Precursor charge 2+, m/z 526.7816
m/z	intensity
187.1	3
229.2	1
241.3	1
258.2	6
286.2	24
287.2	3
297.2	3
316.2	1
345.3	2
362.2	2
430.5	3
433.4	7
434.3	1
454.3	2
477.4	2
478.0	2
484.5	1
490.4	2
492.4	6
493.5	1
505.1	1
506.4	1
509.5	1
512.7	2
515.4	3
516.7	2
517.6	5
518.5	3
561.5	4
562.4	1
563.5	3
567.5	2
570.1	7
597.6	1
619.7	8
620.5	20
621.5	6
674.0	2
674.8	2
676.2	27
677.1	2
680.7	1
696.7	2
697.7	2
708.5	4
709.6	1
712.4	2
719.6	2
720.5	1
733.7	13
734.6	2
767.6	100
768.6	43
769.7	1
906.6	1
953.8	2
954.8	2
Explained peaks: {"y7": 767.6, "y7 isotope": 768.6, "b2": 286.2, "y6": 620.5, "b3": 433.4, "y6 isotope": 621.5, "a2": 258.2, "y4": 492.4, "b6": 708.5, "b5": 561.5, "y5": 563.5, "y3": 345.3, "y8++": 477.4, "b6 isotope": 709.6, "b3 isotope": 434.3, "y4 isotope": 493.5, "b5 isotope": 562.4}
Best candidate: VWFGAFPTK (confidence 0.99)
Calculated monoisotopic mass: 1051.5491 Da; Backbone bonds with an ion: 6 of 8; Observed mass: 1051.549 Da; Cleavage: one end was not made by the enzyme; Order taken from the database: P7-K9

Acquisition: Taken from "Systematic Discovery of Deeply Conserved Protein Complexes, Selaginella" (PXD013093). Sample source (organism): Selaginella moellendorffii. Conditions of this sample: run type: fraction series; material: green tissue; extract: native protein extract, size exclusion chromatography; fraction: SEC fraction 26. Enzyme used for proteolysis: trypsin. Instrument of acquisition: Orbitrap Fusion Lumos. Expect fragment mass errors of up to 0.5 m/z.